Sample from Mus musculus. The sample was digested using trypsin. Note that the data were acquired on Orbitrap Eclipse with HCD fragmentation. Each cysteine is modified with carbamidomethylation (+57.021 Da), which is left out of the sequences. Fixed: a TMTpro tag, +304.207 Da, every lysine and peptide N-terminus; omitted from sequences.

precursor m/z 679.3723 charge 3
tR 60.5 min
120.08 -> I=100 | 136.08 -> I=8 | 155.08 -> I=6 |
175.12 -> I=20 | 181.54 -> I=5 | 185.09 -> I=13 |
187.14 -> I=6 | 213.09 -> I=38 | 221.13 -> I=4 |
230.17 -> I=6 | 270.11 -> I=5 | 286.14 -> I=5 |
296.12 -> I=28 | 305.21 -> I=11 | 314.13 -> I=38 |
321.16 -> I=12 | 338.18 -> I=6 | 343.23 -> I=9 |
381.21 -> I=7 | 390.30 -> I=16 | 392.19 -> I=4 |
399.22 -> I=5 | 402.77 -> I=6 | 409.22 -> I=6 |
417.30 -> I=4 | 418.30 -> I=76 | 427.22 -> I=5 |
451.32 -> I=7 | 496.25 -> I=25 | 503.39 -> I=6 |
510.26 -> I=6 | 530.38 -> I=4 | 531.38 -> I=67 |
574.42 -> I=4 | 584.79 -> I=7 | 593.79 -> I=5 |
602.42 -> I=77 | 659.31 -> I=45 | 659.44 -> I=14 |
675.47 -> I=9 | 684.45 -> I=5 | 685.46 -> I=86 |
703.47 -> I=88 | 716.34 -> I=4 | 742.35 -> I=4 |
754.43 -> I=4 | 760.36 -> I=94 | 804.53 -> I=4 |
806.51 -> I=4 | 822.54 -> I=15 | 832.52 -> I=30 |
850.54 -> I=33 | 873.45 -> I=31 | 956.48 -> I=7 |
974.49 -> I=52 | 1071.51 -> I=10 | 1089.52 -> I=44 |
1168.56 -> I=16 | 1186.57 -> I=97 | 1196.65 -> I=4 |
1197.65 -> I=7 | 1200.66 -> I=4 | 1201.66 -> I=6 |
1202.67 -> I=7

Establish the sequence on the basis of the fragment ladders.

The precursor ion (m/z 679.3723, charge 3+) has a neutral mass of 2035.095 Da.

y ladder, read from the C-terminal end, beginning with water plus a proton (19.018):
y1 175.12: +156.10 = R
y2 338.18: +163.06 = Y
y3 409.22: +71.04 = A
y4 496.25: +87.03 = S
y5 659.31: +163.06 = Y
y6 760.36: +101.05 = T
y7 873.45: +113.09 = L/I
y8 974.49: +101.04 = T
y9 1089.52: +115.03 = D
y10 1186.57: +97.05 = P
Delta mass, final y ion to intact peptide (MH+): 849.53 = a gap (residues unknown)

The b series is read from the N-terminus and starts from a proton (1.007):
b1 418.30: +417.29 = L/I with the terminal +304.21
b2 531.38: +113.08 = L/I
b3 602.42: +71.04 = A
b4 703.47: +101.05 = T
b5 850.54: +147.07 = F

We match the spectrum to LIATFPDTLTYSAYR, calculated mass 2035.095 Da. The mass differences alone cannot distinguish L from I.

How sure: very high
Peak labels: 120.08 = Imm-F, 136.08 = Imm-Y, 175.12 = y1, 185.09 = internal PD-CO, 213.09 = internal PD, 296.12 = internal PDT-H2O, 305.21 = tag ion, 314.13 = internal PDT, 321.16 = y2-NH3, 338.18 = y2, 390.30 = a1, 392.19 = y3-NH3, 409.22 = y3, 418.30 = b1, 427.22 = internal PDTL, 496.25 = y4, 503.39 = a2, 531.38 = b2, 574.42 = a3, 584.79 = y10-H2O(2+), 593.79 = y10(2+), 602.42 = b3, 659.31 = y5, 675.47 = a4, 685.46 = b4-H2O, 703.47 = b4, 742.35 = y6-H2O, 760.36 = y6, 822.54 = a5, 832.52 = b5-H2O, 850.54 = b5, 873.45 = y7, 956.48 = y8-H2O, 974.49 = y8, 1071.51 = y9-H2O, 1089.52 = y9, 1168.56 = y10-H2O, 1186.57 = y10